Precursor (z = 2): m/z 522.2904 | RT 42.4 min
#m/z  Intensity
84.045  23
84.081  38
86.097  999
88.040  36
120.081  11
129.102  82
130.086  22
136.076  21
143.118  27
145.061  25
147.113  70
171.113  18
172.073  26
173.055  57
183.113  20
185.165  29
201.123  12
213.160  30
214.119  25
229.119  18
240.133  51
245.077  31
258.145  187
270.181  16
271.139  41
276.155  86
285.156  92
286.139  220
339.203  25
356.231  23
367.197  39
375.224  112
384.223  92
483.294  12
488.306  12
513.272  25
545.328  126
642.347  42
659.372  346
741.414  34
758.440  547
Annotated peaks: 147.113 y1, 276.155 y2, 375.224 y3, 488.306 y4, 545.328 y5, 659.372 y6, 758.440 y7, 173.055 b2, 286.139 b3, 129.102 y1-H2O, 130.086 y1-NH3, 642.347 y6-NH3, 741.414 y7-NH3, 367.197 b4-H2O, 88.040 a1, 145.061 a2, 258.145 a3, 143.118 int. GI-CO, 171.113 int. GI, 172.073 int. NG, 185.165 int. IV-CO, 201.123 int. VE-CO, 213.160 int. IV, 214.119 int. VN, 229.119 int. VE, 270.181 int. GIV, 271.139 int. VNG, 285.156 int. NGL, 384.223 int. GIVN, 84.045 Imm-E-H2O, 84.081 Imm-K-NH3, 86.097 Imm-L/I
Ranked matches:
* DGIVNGLVEK (confidence 99%)
Modified residues: none
Precursor mass error: +0.4 ppm
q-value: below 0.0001
Source protein: Ubiquitin carboxyl-terminal hydrolase (SMACR_06800, A0A8S8ZPZ3)
Location: 276-285
Species: Sordaria macrospora
Precursor neutral mass: 1042.566 Da

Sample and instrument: The sample was taken from Sordaria macrospora. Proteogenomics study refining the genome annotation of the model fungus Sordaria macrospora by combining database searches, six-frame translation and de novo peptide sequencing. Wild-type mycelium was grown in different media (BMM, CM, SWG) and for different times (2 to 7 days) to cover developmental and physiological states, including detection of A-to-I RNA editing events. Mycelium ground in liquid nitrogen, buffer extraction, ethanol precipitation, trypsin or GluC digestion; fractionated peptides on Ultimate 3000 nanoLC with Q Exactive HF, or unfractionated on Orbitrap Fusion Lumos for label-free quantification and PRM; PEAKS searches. The sample: strain: R19027 (wild type); genotype: wild type; genome: PRJNA391581; material: mycelium; time: 7 days; medium: BMM liquid medium; method: trypsin digestion, pH 8. Enzyme used for proteolysis: trypsin.